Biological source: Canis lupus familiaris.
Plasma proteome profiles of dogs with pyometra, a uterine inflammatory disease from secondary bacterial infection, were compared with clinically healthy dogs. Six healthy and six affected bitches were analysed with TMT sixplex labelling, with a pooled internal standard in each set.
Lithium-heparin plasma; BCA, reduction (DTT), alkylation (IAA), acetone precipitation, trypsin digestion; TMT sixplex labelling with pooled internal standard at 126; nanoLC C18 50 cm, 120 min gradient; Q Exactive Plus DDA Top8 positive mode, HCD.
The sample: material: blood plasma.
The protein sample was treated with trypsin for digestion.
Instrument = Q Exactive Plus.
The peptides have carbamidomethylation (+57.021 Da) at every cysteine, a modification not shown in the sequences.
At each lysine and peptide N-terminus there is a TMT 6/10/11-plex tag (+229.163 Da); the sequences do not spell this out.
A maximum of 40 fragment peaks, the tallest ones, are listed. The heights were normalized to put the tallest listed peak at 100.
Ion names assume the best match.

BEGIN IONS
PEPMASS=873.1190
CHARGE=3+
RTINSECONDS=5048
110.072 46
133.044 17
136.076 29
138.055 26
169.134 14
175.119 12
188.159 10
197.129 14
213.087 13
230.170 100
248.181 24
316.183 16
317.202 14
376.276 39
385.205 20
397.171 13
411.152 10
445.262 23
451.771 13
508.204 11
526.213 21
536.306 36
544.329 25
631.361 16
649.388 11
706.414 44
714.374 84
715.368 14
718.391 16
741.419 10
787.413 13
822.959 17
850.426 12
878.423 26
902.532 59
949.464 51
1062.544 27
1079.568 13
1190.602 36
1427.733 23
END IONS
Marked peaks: {"y(1) +K": 376.276, "y(2) +C": 536.306, "y(3) +I": 649.388, "y(4) +G": 706.414, "y(6) +PV": 902.532, "y(6)^2": 451.771, "y(11)": 1427.733, "y(11)^2": 714.374, "b(1) +S": 317.202, "b(2) +Q": 445.262, "b(3) +V": 544.329, "b(4) +S": 631.361, "b(5) +S": 718.391, "b(6) +C": 878.423, "b(7) +A": 949.464, "b(8) +L": 1062.544, "b(9) +Q": 1190.602, "a(6)": 850.426, "int. PV-CO": 169.134, "int. PV": 197.129, "int. PD": 213.087, "int. PPDS": 397.171, "int. PPDSE": 526.213, "immonium C(cam)": 133.044, "tag ion": 230.170}
Peptide matches: {"SQVSSCALQPPDSEPVGICK": 0.99}
Modifications: only the fixed ones | Monoisotopic mass: 2616.3293 Da | Error: +2.2 ppm | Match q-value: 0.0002 | Observed mass: 2616.335 Da | Residues the ladder does not order: P10-E14, P15-V16